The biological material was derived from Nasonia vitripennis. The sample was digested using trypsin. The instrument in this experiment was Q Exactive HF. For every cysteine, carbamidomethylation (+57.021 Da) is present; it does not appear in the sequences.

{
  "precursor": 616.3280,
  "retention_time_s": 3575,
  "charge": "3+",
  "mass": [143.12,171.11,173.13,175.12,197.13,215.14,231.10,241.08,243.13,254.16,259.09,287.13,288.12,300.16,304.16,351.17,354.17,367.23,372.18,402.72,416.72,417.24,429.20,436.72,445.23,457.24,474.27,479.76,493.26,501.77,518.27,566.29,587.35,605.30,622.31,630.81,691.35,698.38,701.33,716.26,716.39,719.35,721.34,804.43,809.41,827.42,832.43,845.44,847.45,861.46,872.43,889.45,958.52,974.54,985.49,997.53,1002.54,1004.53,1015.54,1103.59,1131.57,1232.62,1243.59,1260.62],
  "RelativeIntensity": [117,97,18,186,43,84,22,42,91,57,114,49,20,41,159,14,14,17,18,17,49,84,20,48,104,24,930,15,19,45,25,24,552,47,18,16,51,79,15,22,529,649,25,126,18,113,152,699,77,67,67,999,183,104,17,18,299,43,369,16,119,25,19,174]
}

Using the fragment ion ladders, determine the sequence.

The precursor at m/z 616.3280 with charge 3+ has a neutral mass of 1845.962 Da.

y series, C-terminal end first, starting from the mass of water plus a proton (19.018):
y1 175.12: +156.10 = R
y2 304.16: +129.04 = E
y3 417.24: +113.08 = L/I
y4 474.27: +57.03 = G
y5 587.35: +113.08 = L/I
y6 716.39: +129.04 = E
y7 845.44: +129.05 = E
y8 958.52: +113.08 = L/I
y9 1015.54: +57.02 = G
Last y ion to whole peptide (MH+): 831.43 = residues not identified by this step

From a start of one proton (1.007), the b ions read from the N-terminal end:
b2 254.16: +253.15 = perhaps P + R (order unknown)
b4 518.27: +264.11 = perhaps T + Y (order unknown)
b5 605.30: +87.03 = S
b6 719.35: +114.05 = N
b7 832.43: +113.08 = L/I
b8 889.45: +57.02 = G
b9 1002.54: +113.09 = L/I
b10 1131.57: +129.03 = E
b11 1260.62: +129.05 = E

Putting the steps together: [gap 253.15][gap 264.11]SNLGLEELGLER. This is not a full sequence. Mass does not tell L from I, so L stands for either.

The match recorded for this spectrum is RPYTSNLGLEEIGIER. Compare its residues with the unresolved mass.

- RP: calculated 253.154, observed 253.15
- YT: calculated 264.111, observed 264.11
The whole peptide comes to 1845.958 Da, against 1845.962 measured.

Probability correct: 0.99
Explained peaks: 143.12 = internal LG-CO, 171.11 = internal LG, 175.12 = y1, 215.14 = internal LE-CO, 231.10 = internal EE-CO, 241.08 = internal EE-H2O, 243.13 = internal LE, 254.16 = b2, 259.09 = internal EE, 287.13 = y2-NH3, 300.16 = internal GLE, 304.16 = y2, 351.17 = b6-H2O^2, 354.17 = internal LEE-H2O, 372.18 = internal LEE, 416.72 = b7^2, 417.24 = y3, 429.20 = internal GLEE, 436.72 = b8-NH3^2, 445.23 = b8^2, 457.24 = y4-NH3, 474.27 = y4, 479.76 = y8^2, 493.26 = b9-NH3^2, 501.77 = b9^2, 518.27 = b4, 566.29 = b10^2, 587.35 = y5, 605.30 = b5, 622.31 = b11-NH3^2, 630.81 = b11^2, 691.35 = a6, 698.38 = y6-H2O, 701.33 = b6-H2O, 716.39 = y6, 719.35 = b6, 804.43 = a7, 827.42 = y7-H2O, 832.43 = b7, 845.44 = y7, 861.46 = a8, 872.43 = b8-NH3, 889.45 = b8, 958.52 = y8, 974.54 = a9, 997.53 = y9-H2O, 1002.54 = b9, 1015.54 = y9, 1103.59 = a10, 1131.57 = b10, 1232.62 = a11, 1243.59 = b11-NH3, 1260.62 = b11